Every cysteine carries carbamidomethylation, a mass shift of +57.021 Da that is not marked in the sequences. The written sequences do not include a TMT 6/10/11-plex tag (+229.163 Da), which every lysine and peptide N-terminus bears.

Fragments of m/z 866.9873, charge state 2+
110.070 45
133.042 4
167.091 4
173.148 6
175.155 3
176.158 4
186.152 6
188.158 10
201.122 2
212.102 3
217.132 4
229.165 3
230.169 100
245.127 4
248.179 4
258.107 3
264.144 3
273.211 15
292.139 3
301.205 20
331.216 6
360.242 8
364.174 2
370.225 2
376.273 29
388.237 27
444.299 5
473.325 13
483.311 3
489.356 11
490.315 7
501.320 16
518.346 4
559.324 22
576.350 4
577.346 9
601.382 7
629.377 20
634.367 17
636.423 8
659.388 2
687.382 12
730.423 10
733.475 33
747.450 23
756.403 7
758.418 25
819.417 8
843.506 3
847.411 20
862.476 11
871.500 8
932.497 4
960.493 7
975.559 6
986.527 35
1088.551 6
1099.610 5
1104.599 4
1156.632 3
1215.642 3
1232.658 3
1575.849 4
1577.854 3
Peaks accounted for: y1+ +K at 376.273 | y2+ +N at 490.315 | y3+ +S at 577.346 | y4+ +G at 634.367 | y5+ +L at 747.450 | y6+ +D at 862.476 | y7+ +L at 975.559 | y8+ +E at 1104.599 | y9+ +Q at 1232.658 | b1+ +A at 301.205 | b2+ +S at 388.237 | b3+ +L at 501.320 | b4+ +Q at 629.377 | b5+ +E at 758.418 | b6+ +L at 871.500 | b7+ +D at 986.527 | b8+ +L at 1099.610 | b9+ +G at 1156.632 | y5-NH3+ at 730.423 | y9-NH3+ at 1215.642 | b2-H2O+ at 370.225 | b3-H2O+ at 483.311 | a1+ at 273.211 | a2+ at 360.242 | a3+ at 473.325 | a4+ at 601.382 | a6+ at 843.506 | int(SL) at 201.122 | int(QE) at 258.107 | cleaved tag at 230.169
Likeliest peptide: ASLQELDLGSNK 99%
Modifications: only the fixed ones
Elemental formula: C69[13C]8H131N17[15N]2O25
Calculated mass: 1731.9773 Da
Mass error: -9.9 ppm
Explained intensity: 61%
Bond coverage: 11 of 11
Measured neutral mass: 1731.960 Da
Stretches of unproven order: none

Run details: Protease for the digest: trypsin. The peptide ions were fragmented by HCD.